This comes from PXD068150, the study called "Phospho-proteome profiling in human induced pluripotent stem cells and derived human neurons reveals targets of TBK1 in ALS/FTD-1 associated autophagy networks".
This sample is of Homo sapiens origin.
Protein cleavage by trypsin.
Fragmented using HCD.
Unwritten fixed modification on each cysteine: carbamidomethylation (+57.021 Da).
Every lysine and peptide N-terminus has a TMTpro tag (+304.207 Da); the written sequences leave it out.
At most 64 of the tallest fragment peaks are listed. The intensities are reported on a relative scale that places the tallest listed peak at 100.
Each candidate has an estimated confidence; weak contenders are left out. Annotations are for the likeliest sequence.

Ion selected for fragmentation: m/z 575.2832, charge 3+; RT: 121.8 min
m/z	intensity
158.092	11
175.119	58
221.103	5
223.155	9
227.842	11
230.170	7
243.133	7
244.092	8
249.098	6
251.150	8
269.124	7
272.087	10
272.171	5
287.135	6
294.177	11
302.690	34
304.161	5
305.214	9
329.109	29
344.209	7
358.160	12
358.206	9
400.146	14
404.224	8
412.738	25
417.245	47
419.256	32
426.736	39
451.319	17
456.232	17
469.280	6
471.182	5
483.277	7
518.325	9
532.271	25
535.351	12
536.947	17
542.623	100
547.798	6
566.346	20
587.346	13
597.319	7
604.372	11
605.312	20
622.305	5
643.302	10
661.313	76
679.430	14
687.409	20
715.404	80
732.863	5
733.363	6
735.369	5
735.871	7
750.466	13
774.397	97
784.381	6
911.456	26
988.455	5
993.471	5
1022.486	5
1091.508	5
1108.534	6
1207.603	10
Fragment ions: y1 175.119; y2 304.161; y3 417.245; y4 532.271; y5 661.313; y6 774.397; y7 911.456; y7^2 456.232; b1 419.256; b2 518.325; y1-NH3 158.092; y2-NH3 287.135; y5-H2O 643.302; y8-NH3 1022.486; y9-H3PO4 1108.534; y10-H3PO4 1207.603; b3-H3PO4 587.346; b4-H3PO4 715.404; b5-H3PO4^2 426.736; b6-H3PO4^2 483.277; b7-H3PO4^2 547.798; b8-H3PO4^2 605.312; precursor-H3PO4^3 542.623; int HL-CO 223.155; int LE 243.133; int HL 251.150; int LED 358.160; cleaved tag 305.214
Leading candidate: NVS(+79.97)QHLEDLER
P(correct): 99%
Calculated monoisotopic mass: 1722.8263 Da
Error: +0.9 ppm
Intensity explained: 66%
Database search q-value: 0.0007
Source protein: Utrophin (UTRN, P46939)
Protein positions: 782-792
Precursor neutral mass: 1722.828 Da
Order not shown by the fragments: S3-Q4